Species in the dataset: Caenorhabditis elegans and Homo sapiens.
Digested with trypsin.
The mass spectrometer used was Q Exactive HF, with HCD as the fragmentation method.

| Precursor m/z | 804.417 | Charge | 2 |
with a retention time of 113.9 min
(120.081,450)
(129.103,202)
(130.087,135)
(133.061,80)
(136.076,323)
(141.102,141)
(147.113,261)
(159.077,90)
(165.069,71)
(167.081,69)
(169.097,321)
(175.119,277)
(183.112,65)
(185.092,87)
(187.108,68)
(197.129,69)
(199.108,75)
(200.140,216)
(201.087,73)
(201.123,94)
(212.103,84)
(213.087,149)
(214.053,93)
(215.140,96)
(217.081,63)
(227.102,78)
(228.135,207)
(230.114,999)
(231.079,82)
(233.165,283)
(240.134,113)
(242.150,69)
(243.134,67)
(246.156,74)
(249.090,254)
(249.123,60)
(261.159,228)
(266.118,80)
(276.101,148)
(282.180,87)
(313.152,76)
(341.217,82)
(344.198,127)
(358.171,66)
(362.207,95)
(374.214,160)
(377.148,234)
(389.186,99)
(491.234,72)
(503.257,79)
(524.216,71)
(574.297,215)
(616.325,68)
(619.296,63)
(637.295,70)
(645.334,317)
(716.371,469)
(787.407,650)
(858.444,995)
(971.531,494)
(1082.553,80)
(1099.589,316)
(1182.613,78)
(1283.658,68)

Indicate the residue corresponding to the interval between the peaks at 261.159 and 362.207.
Peak-to-peak difference 101.048; matches threonine (T), residue mass 101.048.

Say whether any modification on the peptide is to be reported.
Yes, this peptide has oxidation on M4.

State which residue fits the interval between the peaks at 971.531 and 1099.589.
The step is 128.058; glutamine (Q) has residue mass 128.059 and matches it.

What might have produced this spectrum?
LFTM[Oxidation]QLAAAAAEQAR (confidence 99%)

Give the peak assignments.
{"175.119": "y1", "246.156": "y2", "374.214": "y3", "503.257": "y4", "574.297": "y5", "645.334": "y6", "716.371": "y7", "787.407": "y8", "858.444": "y9", "971.531": "y10", "1099.589": "y11", "261.159": "b2", "362.207": "b3", "637.295": "b5", "1082.553": "y11-NH3", "344.198": "b3-H2O", "491.234": "b4-H2O", "619.296": "b5-H2O", "233.165": "a2", "201.087": "int(AE)", "231.079": "int(TM[Oxidation]-H2O)", "242.150": "int(QL)", "249.090": "int(TM[Oxidation])", "249.123": "int(FT)", "276.101": "int(M[Oxidation]Q)", "377.148": "int(TM[Oxidation]Q)", "389.186": "int(M[Oxidation]QL)", "524.216": "int(FTM[Oxidation]Q)", "120.081": "imm F"}

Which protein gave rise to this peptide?
ZZ-type domain-containing protein (sqst-1, Q22436, Caenorhabditis elegans), residues 439 to 453.

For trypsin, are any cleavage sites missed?
No missed cleavages.

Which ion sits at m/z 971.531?
The ion observed at m/z 971.531 is y10. It represents the last 10 residues (LAAAAAEQAR), charge 1+.